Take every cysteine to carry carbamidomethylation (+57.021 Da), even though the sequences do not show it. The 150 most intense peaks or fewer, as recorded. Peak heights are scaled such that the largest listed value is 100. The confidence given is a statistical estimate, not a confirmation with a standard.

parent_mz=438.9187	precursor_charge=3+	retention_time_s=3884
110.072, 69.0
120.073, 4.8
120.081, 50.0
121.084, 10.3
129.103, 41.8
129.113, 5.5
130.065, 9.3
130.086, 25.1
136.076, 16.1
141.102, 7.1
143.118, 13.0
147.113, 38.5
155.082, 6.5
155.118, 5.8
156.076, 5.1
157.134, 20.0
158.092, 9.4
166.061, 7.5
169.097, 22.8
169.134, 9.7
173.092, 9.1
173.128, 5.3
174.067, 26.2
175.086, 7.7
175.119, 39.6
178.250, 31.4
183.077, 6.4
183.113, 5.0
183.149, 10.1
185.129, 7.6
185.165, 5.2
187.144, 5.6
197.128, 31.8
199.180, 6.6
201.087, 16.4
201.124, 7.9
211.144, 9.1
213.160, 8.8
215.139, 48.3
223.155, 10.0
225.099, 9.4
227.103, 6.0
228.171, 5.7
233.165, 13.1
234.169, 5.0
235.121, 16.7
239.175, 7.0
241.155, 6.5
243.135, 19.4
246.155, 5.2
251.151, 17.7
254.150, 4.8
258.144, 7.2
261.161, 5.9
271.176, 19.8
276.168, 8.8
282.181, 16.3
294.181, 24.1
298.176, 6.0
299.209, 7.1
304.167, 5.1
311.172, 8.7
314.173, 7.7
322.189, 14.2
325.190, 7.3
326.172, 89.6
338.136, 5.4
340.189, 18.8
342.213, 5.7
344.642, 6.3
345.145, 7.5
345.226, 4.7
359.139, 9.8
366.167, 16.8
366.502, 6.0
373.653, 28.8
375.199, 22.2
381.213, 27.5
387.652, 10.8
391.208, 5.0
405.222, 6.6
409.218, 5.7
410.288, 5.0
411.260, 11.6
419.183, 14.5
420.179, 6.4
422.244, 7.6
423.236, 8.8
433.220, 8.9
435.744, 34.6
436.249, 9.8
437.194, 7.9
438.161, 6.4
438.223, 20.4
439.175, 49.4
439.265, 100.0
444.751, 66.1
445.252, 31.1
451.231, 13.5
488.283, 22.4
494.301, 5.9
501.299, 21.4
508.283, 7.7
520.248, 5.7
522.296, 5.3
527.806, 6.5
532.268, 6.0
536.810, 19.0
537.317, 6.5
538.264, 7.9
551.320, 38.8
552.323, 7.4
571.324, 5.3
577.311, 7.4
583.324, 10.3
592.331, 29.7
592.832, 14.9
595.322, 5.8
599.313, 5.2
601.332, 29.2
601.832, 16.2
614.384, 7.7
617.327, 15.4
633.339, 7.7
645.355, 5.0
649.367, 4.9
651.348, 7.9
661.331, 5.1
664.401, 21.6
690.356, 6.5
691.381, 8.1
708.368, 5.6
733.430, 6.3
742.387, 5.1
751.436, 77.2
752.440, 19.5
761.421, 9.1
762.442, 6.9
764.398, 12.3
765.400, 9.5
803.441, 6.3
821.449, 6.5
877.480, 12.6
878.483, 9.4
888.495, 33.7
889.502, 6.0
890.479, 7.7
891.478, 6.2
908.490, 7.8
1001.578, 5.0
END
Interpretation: IEALHSIGLSFK
P(correct): 0.99
Monoisotopic mass: 1313.7343 Da; Precursor error: -0.1 ppm; Bonds covered: 11 of 11; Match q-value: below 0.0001; Residues whose order the peaks leave open: none
Fragment matches:
110.072  immonium H
120.081  immonium F
121.084  immonium F iso1
129.103  y1-H2O
130.086  y1-NH3
147.113  y1
157.134  internal AL-CO
173.092  internal EA-CO
173.128  internal SI-CO
183.077  internal EA-H2O
183.113  internal SI-H2O
185.129  internal AL
201.087  internal EA
201.124  internal SI
215.139  a2
223.155  internal LH-CO
225.099  internal HS
243.135  b2
251.151  internal LH
258.144  internal SIG
276.168  y5 2+
294.181  y2
314.173  b3
322.189  internal ALH
326.172  b6 2+
381.213  y3
409.218  internal ALHS
435.744  y8-H2O 2+
436.249  y8-H2O 2+ iso1
444.751  y8 2+
445.252  y8 2+ iso1
451.231  internal EALH
494.301  y4
501.299  y9 2+
527.806  y10-H2O 2+
536.810  y10 2+
551.320  y5
552.323  y5 iso1
592.331  y11-H2O 2+
592.832  y11-H2O 2+ iso1
601.332  y11 2+
601.832  y11 2+ iso1
633.339  b6-H2O
651.348  b6
664.401  y6
733.430  y7-H2O
751.436  y7
752.440  y7 iso1
803.441  b8-H2O
821.449  b8
888.495  y8
889.502  y8 iso1
1001.578  y9

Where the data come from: Source organism: Moorella thermoacetica ATCC 39073. Conditions of this sample: strain: ATCC 39073. Digestion: trypsin. Mass spectrometer: Orbitrap Fusion Lumos. Fragmentation method: HCD.